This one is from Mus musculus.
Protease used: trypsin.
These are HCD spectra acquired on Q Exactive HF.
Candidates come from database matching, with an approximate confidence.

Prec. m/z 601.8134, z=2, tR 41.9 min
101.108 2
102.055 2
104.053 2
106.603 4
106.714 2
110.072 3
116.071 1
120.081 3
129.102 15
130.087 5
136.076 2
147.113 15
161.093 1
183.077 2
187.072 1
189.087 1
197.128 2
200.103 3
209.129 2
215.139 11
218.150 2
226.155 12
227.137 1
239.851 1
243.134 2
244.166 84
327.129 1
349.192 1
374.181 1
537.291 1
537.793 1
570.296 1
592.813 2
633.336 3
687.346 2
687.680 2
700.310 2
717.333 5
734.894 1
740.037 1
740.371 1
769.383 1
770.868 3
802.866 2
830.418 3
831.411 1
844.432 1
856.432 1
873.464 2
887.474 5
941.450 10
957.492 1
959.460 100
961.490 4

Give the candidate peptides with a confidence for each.
#1 EISFRPNDPK, probability 0.99

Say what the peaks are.
101.108 = imm(K) | 102.055 = a1 | 120.081 = imm(F) | 129.102 = y1-H2O | 130.087 = y1-NH3 | 147.113 = y1 | 215.139 = a2 | 226.155 = y2-H2O | 227.137 = y2-NH3 | 243.134 = b2 | 244.166 = y2 | 327.129 = PND internal | 537.291 = y9(2+) | 537.793 = y9(2+) 13C | 592.813 = prec-H2O(2+) | 633.336 = b5 | 844.432 = b7 | 856.432 = y7-NH3 | 873.464 = y7 | 941.450 = b8-H2O | 959.460 = b8

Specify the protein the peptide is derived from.
Sodium/potassium-transporting ATPase subunit beta-1 (Atp1b1, P14094), residues 87 to 96.

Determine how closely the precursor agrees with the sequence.
m/z calculated: 601.8118. Resulting error: +2.6 ppm.

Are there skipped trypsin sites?
Missed cleavages: none.